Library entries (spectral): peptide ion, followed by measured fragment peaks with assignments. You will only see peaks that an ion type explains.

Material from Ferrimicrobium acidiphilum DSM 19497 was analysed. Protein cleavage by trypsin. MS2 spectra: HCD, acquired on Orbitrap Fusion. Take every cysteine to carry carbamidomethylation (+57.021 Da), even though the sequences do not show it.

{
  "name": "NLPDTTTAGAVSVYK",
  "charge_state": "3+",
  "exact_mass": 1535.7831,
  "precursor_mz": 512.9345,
  "x": [136.076, 145.097, 147.113, 173.092, 185.092, 200.139, 213.087, 228.135, 296.124, 310.177, 314.135, 409.244, 415.184, 496.277, 541.261, 587.269, 595.346, 642.312, 646.331, 655.337, 666.383, 723.405, 743.358, 794.442, 814.398, 871.420, 895.489, 996.533, 1097.583, 1212.611],
  "relInt": [43, 48, 54, 47, 61, 994, 145, 294, 85, 210, 165, 60, 56, 357, 41, 39, 340, 34, 97, 272, 198, 999, 50, 426, 43, 39, 218, 77, 122, 91],
  "ann": ["Y immonium", "internal TA-CO", "y1", "internal TA", "internal PD-CO", "a2", "internal PD", "b2", "internal PDT-H2O", "y2", "internal PDT", "y3", "internal PDTT", "y4", "b5", "internal PDTTTA", "y5", "b6", "y13-H2O^2", "y13^2", "y6", "y7", "b7", "y8", "b8", "b9", "y9", "y10", "y11", "y12"]
}
Confidence: firm, 99%

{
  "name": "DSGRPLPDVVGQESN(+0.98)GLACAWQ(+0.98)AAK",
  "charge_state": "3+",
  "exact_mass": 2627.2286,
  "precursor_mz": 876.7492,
  "x": [218.151, 418.233, 469.241, 604.322, 626.321, 675.847, 835.381, 838.404, 906.418, 937.480, 1019.517, 1036.548, 1037.545, 1093.569, 1191.552, 1278.588, 1350.664],
  "relInt": [200, 203, 272, 183, 322, 250, 582, 543, 803, 881, 227, 947, 999, 670, 717, 844, 352],
  "ann": ["y2", "y4", "b9^2", "y5", "b6", "b13^2", "y7", "b8", "y8", "b9", "y9", "b10", "b10 13C", "b11", "y11", "y12", "b13"]
}
Confidence: good, 95%

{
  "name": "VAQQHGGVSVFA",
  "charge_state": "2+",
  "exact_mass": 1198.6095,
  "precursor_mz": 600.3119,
  "x": [110.071, 120.081, 143.118, 171.112, 187.108, 219.150, 237.124, 247.145, 389.211, 423.716, 432.721, 473.250, 482.255, 564.287, 621.305, 678.334, 846.424, 864.436, 935.509, 945.492, 963.502, 1011.500],
  "relInt": [23, 810, 29, 40, 32, 51, 845, 76, 46, 337, 155, 111, 67, 63, 110, 82, 518, 490, 92, 954, 999, 51],
  "ann": ["H immonium", "F immonium", "a2", "b2", "internal VS", "internal VF-CO", "y2", "internal VF", "b8^2", "b9-H2O^2", "b9^2", "b10-H2O^2", "b10^2", "b5", "b6", "b7", "b9-H2O", "b9", "a10", "b10-H2O", "b10", "y10-H2O"]
}
Confidence: firm, 99%

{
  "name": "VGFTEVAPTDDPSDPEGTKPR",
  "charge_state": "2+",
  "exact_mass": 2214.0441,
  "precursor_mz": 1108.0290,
  "x": [272.171, 330.166, 387.207, 400.269, 405.212, 429.162, 435.187, 506.264, 516.248, 534.256, 558.332, 615.315, 633.325, 676.368, 686.351, 704.361, 756.352, 784.432, 791.872, 841.405, 902.469, 905.928, 956.453, 956.949, 986.485, 999.481, 1017.497, 1029.982, 1083.546, 1099.027, 1099.530, 1132.519, 1198.574, 1313.593, 1414.639, 1431.632, 1493.688, 1494.685, 1511.702, 1564.734, 1582.736, 1681.807, 1682.806, 1810.830],
  "relInt": [66, 26, 26, 19, 19, 15, 30, 19, 58, 162, 79, 77, 137, 67, 121, 241, 65, 796, 88, 60, 30, 30, 26, 36, 18, 18, 76, 19, 618, 70, 110, 175, 188, 41, 47, 188, 41, 44, 999, 20, 366, 67, 86, 26],
  "ann": ["y2", "internal TEV", "b4-H2O", "y3", "b4", "internal PTDD", "internal GFTE", "a5", "b5-H2O", "b5", "y5", "b6-H2O", "b6", "a7", "b7-H2O", "b7", "y14^2", "y7", "y15^2", "y16^2", "b9", "y17^2", "y18^2", "y18^2 13C", "y9", "b10-H2O", "b10", "y19^2", "y10", "prec-H2O^2", "prec-NH3^2", "b11", "y11", "y12", "y13", "b14", "y14-H2O", "y14-NH3", "y14", "y15-H2O", "y15", "y16", "y16 13C", "y17"]
}
Confidence: firm, 99%